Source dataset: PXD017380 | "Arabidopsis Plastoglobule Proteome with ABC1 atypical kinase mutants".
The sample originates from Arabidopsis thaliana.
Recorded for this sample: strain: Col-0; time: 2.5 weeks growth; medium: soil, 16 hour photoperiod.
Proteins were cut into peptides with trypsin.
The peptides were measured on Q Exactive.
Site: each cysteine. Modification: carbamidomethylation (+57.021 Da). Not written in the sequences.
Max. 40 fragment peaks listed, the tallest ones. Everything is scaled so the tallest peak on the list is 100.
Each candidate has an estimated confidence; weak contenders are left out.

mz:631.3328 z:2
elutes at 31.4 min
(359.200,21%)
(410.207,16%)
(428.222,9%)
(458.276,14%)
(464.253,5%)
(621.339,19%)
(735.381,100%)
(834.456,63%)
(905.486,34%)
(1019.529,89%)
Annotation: y3 +SPR (359.200); y4 +V (458.276); y5 +Y (621.339); y6 +N (735.381); y7 +V (834.456); y8 +A (905.486); y9 +N (1019.529); b4 (428.222); b4-H2O (410.207)
Rank 1: EINAVNYVSPR, 0.99
Molecular formula: C55H88N16O18
Calculated monoisotopic mass: 1260.6463 Da
Error: +3.8 ppm
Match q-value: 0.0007
Protein match: Photosystem II CP43 reaction center protein (psbC, P56778)
Location: 413-423
Taxon: Arabidopsis thaliana